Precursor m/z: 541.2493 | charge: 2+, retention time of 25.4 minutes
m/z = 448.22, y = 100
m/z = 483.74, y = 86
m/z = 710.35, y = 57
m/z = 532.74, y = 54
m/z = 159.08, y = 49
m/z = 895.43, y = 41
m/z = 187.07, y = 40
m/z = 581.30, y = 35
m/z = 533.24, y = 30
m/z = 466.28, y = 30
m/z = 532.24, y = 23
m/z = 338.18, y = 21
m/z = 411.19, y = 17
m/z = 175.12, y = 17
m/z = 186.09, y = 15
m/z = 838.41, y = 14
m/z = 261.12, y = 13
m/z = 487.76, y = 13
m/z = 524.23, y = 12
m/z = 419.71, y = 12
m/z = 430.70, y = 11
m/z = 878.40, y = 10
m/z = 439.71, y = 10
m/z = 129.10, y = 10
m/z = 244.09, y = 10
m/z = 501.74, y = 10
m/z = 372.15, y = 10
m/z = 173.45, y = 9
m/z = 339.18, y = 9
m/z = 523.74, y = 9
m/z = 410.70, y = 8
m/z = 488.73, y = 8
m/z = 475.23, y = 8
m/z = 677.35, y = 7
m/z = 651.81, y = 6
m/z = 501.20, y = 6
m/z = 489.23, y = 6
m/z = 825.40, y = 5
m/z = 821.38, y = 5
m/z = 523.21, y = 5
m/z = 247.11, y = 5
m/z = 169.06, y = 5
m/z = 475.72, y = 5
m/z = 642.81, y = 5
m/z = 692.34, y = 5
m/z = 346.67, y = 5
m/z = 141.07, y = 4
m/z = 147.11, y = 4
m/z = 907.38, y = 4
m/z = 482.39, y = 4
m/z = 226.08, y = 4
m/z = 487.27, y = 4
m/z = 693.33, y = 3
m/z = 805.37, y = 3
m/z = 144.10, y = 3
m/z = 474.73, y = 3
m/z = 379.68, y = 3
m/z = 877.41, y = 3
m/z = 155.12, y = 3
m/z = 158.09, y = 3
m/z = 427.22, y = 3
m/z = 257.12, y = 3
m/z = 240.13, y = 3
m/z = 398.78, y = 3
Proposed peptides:
* DAGQEDKYR [0.99]
Mods: none; Monoisotopic mass: 1080.4836 Da; Precursor error: +0.4 ppm; Share of listed intensity explained: 71%; Cleavages seen: 8 of 8; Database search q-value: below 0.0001; Measured neutral mass: 1080.484 Da; Stretches of unproven order: none
Peak assignments:
m/z = 448.22, y = 100, annotation = y7^2
m/z = 483.74, y = 86, annotation = y8^2
m/z = 710.35, y = 57, annotation = y5
m/z = 532.74, y = 54, annotation = ?
m/z = 159.08, y = 49, annotation = a2
m/z = 895.43, y = 41, annotation = y7
m/z = 187.07, y = 40, annotation = b2
m/z = 581.30, y = 35, annotation = y4
m/z = 533.24, y = 30, annotation = ?
m/z = 466.28, y = 30, annotation = y3
m/z = 532.24, y = 23, annotation = precursor-18^2
m/z = 338.18, y = 21, annotation = y2
m/z = 411.19, y = 17, annotation = y6-17^2
m/z = 175.12, y = 17, annotation = y1
m/z = 186.09, y = 15, annotation = int(GQ)
m/z = 838.41, y = 14, annotation = y6
m/z = 261.12, y = 13, annotation = ?
m/z = 487.76, y = 13, annotation = ?
m/z = 524.23, y = 12, annotation = ?
m/z = 419.71, y = 12, annotation = y6^2
m/z = 430.70, y = 11, annotation = ?
m/z = 878.40, y = 10, annotation = y7-17
m/z = 439.71, y = 10, annotation = y7-17^2
m/z = 129.10, y = 10, annotation = ?
m/z = 244.09, y = 10, annotation = b3
m/z = 501.74, y = 10, annotation = ?
m/z = 372.15, y = 10, annotation = b4
m/z = 173.45, y = 9, annotation = ?
m/z = 339.18, y = 9, annotation = ?
m/z = 523.74, y = 9, annotation = ?
m/z = 410.70, y = 8, annotation = y6-18^2
m/z = 488.73, y = 8, annotation = ?
m/z = 475.23, y = 8, annotation = y8-17^2
m/z = 677.35, y = 7, annotation = ?
m/z = 651.81, y = 6, annotation = ?
m/z = 501.20, y = 6, annotation = b5
m/z = 489.23, y = 6, annotation = ?
m/z = 825.40, y = 5, annotation = ?
m/z = 821.38, y = 5, annotation = y6-17
m/z = 523.21, y = 5, annotation = ?
m/z = 247.11, y = 5, annotation = ?
m/z = 169.06, y = 5, annotation = b2-18
m/z = 475.72, y = 5, annotation = ?
m/z = 642.81, y = 5, annotation = ?
m/z = 692.34, y = 5, annotation = y5-18
m/z = 346.67, y = 5, annotation = y5-18^2
m/z = 141.07, y = 4, annotation = ?
m/z = 147.11, y = 4, annotation = ?
m/z = 907.38, y = 4, annotation = b8
m/z = 482.39, y = 4, annotation = ?
m/z = 226.08, y = 4, annotation = b3-18
m/z = 487.27, y = 4, annotation = ?
m/z = 693.33, y = 3, annotation = ?
m/z = 805.37, y = 3, annotation = ?
m/z = 144.10, y = 3, annotation = ?
m/z = 474.73, y = 3, annotation = y8-18^2
m/z = 379.68, y = 3, annotation = ?
m/z = 877.41, y = 3, annotation = ?
m/z = 155.12, y = 3, annotation = ?
m/z = 158.09, y = 3, annotation = y1-17
m/z = 427.22, y = 3, annotation = ?
m/z = 257.12, y = 3, annotation = int(AGQ)
m/z = 240.13, y = 3, annotation = ?
m/z = 398.78, y = 3, annotation = ?

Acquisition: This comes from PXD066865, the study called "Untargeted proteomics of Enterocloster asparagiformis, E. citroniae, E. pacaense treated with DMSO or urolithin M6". Experimental condition: material: cell lysate; treatment: vehicle (DMSO); time: 4 h. For digestion, trypsin was used. Mass spectrometer used: Orbitrap Fusion.